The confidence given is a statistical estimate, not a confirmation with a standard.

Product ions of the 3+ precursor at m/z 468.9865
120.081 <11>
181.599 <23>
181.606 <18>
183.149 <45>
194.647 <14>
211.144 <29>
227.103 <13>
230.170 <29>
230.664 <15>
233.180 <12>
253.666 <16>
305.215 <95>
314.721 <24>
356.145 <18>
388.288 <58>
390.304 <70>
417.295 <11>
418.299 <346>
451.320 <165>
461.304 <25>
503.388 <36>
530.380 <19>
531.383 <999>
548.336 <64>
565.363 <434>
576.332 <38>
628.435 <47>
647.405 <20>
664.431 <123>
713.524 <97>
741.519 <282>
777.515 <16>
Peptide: [+304.2071]-LIPLVNK[+304.2071] (uncertain, 50%); or [+304.2071]-LLPLVNK[+304.2071] (uncertain, 50%)
Observed mass: 1403.938 Da
Annotated peaks (first sequence): 531.383 is b2; 565.363 is y2; 418.299 is b1; 741.519 is b4; 451.320 is y1; 664.431 is y3; 713.524 is a4; 305.215 is whole tag; 390.304 is a1; 548.336 is y2-NH3; 628.435 is b3; 183.149 is int IP-CO; 503.388 is a2; 211.144 is int IP; 647.405 is y3-NH3; 777.515 is y4

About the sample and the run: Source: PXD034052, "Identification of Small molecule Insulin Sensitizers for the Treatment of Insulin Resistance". Species sampled: Mus musculus. Sample conditions: multiplex: pooled TMTpro-16plex channels of mixed experimental conditions. enzyme=trypsin. Fragmentation: HCD; instrument: Orbitrap Eclipse.